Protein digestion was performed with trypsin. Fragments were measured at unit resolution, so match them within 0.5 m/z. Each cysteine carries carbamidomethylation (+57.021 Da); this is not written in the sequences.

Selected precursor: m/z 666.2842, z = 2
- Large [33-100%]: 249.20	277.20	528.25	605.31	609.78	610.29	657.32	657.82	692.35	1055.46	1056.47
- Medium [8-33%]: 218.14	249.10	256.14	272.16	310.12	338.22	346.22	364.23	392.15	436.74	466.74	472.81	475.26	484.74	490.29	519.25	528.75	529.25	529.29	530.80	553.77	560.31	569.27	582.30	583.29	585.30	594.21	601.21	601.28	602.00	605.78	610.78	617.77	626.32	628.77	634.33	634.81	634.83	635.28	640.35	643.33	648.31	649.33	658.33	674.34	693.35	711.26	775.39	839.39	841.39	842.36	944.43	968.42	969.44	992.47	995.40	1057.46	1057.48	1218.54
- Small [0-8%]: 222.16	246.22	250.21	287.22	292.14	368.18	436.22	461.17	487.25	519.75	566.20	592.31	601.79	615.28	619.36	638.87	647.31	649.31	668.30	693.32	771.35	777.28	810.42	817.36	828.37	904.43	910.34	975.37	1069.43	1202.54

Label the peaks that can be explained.
y(2) +VK 246.22 | y(4) +ED 490.29 | y(5) +D 605.31 | y(6) +S 692.35 | y(7) +M[Oxidation] 839.39 | y(8) +E 968.42 | y(8)(2+) 484.74 | y(9) +S 1055.46 | y(9)(2+) 528.25 | y(10) +Y 1218.54 | y(10)(2+) 609.78 | b(2) +LY 277.20 | b(3) +S 364.23 | b(5) +EM[Oxidation] 640.35 | b(7) +SD 842.36 | y(6)-H2O 674.34 | b(3)-H2O 346.22 | b(4)-H2O 475.26 | b(9)-NH3 1069.43 | a(2) 249.20 | parent-H2O(2+) 657.32 | y(6) iso1 693.32 | y(8) iso1 969.44 | y(9) iso1 1056.47

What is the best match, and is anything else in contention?
LYSEM[Oxidation]SDEDVK
Match confidence: very high

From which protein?
Elongation factor 2 (EFT1, P32324), residues 77 to 87.

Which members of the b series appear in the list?
b2, b3, b5 and b7.

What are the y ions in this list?
y2, y4, y5, y6, y7, y8, y9 and y10.